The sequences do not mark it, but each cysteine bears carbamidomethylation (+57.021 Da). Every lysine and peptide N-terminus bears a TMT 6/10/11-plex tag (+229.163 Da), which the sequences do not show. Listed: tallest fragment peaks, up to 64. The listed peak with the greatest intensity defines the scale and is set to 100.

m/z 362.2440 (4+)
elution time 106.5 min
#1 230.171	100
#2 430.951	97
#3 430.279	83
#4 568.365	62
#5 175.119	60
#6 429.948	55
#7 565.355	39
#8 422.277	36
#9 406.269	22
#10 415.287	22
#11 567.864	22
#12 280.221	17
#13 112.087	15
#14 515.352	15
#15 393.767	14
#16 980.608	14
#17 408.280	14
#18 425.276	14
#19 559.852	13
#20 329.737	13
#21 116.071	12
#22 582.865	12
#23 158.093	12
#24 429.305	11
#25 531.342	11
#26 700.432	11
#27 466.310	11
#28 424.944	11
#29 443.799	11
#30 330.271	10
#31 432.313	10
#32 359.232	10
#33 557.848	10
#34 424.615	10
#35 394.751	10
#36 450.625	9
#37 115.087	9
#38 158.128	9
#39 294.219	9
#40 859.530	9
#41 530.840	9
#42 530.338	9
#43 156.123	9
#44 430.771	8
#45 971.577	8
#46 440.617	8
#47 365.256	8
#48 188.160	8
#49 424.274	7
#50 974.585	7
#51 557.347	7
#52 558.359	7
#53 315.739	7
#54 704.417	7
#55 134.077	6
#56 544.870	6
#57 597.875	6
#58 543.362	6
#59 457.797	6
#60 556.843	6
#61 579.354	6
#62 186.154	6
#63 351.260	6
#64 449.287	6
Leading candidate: KAAGGAKR
Conf.: high, 99%
Modifications: only the fixed ones
Molecular formula: C55[13C]12H119N16[15N]3O15
Calculated mass: 1444.9447 Da
Precursor mass error: +1.5 ppm
Explained intensity: 31%
Bond coverage: 7 of 7
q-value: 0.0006
Protein: Histone H1.4 (H1-4, P43274)
Organism: Mus musculus
Peak labels:
- 112.09: imm. R-NH3
- 158.09: y(1)-NH3
- 175.12: y(1)
- 230.17: cleaved tag
- 294.22: b(1) 2+
- 329.74: b(2) 2+
- 359.23: y(5) 2+
- 365.26: b(3) 2+
- 393.77: b(4) 2+
- 394.75: y(6) 2+
- 422.28: b(5) 2+
- 424.62: b(7) 3+
- 449.29: b(6)-NH3 2+
- 457.80: b(6) 2+
- 515.35: y(2)-NH3
- 700.43: y(5)-NH3
- 859.53: y(7)

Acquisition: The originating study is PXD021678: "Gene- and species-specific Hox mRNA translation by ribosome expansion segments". Sampled organism(s): Mus musculus. Conditions of this sample: strain: C3H/10T1/2; material: cell lysate; extract: 4xS1m aptamer RNA pulldown, RNase A eluate. Digestion enzyme: trypsin. Instrument: LTQ Orbitrap Elite, HCD.